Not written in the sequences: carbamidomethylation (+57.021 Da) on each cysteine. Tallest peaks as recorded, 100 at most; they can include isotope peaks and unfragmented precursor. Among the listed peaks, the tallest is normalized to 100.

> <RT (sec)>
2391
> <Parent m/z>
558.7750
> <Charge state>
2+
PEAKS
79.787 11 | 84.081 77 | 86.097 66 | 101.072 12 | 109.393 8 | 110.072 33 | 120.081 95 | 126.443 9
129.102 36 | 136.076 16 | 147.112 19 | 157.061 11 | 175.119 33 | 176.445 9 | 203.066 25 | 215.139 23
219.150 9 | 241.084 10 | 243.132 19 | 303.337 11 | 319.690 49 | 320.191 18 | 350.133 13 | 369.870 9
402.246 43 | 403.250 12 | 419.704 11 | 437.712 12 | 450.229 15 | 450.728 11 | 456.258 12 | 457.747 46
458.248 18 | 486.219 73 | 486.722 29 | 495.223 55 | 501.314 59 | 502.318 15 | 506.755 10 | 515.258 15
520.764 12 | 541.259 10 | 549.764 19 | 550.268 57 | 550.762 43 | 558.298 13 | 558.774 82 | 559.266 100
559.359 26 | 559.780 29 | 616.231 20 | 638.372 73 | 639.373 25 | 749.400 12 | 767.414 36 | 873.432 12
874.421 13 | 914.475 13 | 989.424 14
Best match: SDFEHVQVR, probability 99%
Mods: none | Molecular formula: C48H73N15O16 | Precursor mass error: -0.5 ppm | Matched intensity: 46%
Identified fragments:
- 101.072: immonium Q
- 110.072: immonium H
- 120.081: immonium F
- 175.119: y1+
- 203.066: b2+
- 319.690: y5++
- 320.191: y5++ isotope
- 350.133: b3+
- 402.246: y3+
- 403.250: y3+ isotope
- 457.747: y7++
- 458.248: y7++ isotope
- 501.314: y4+
- 502.318: y4+ isotope
- 515.258: y8++
- 549.764: prec-H2O++
- 558.774: prec++
- 616.231: b5+
- 638.372: y5+
- 639.373: y5+ isotope
- 749.400: y6-H2O+
- 767.414: y6+
- 914.475: y7+

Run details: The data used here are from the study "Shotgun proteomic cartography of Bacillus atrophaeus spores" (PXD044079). The sample was obtained from Bacillus atrophaeus ATCC 9372. Recorded for this sample: strain: ATCC 9372; material: spores; extract: SDS-PAGE single band, trypsin digest. Peptides were produced with trypsin as the protease. The data come from Q Exactive HF.